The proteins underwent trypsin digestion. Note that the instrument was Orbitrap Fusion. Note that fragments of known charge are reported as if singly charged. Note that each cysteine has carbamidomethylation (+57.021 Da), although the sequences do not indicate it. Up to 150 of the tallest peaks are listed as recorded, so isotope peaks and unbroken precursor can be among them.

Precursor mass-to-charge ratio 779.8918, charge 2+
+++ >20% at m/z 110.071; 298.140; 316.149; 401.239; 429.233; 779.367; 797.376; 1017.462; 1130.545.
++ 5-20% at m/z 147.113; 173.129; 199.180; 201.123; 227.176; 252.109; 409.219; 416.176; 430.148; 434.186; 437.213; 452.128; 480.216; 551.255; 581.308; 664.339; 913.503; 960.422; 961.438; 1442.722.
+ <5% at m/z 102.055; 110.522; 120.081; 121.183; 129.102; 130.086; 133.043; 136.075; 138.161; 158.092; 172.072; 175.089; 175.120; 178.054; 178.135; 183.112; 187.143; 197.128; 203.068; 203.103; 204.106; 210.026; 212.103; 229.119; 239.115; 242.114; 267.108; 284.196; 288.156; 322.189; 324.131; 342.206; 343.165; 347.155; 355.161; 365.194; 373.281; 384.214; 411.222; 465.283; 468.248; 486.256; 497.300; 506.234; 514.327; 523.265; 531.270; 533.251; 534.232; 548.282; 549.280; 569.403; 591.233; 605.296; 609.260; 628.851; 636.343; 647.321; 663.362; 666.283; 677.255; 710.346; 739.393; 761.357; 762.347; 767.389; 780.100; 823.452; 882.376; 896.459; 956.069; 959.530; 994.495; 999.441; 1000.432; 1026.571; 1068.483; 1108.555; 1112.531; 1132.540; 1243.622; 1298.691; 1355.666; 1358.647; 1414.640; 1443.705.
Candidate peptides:
#1 ISDILGYSETASFR, 99%
Modifications: none; Theoretical neutral mass: 1557.7675 Da
Peak assignments: 1017.462 = y9; 316.149 = b3; 1130.545 = y10; 797.376 = y7; 401.239 = a4; 429.233 = b4; 298.140 = b3-H2O; 201.123 = b2; 199.180 = internal-IL-CO; 409.219 = y3; 227.176 = internal-IL; 581.308 = y5; 173.129 = a2; 229.119 = internal-DI; 710.346 = y6; 175.120 = y1; 136.075 = immonium Y; 288.156 = a3; 999.441 = y9-H2O; 183.112 = b2-H2O; 1358.647 = y12; 411.222 = b4-H2O; 1132.540 = b11-H2O; 322.189 = y2; 1243.622 = y11; 120.081 = immonium F; 203.068 = internal-SD; 102.055 = immonium E; 1000.432 = y9-NH3; 1112.531 = y10-H2O; 284.196 = internal-ILG; 158.092 = y1-NH3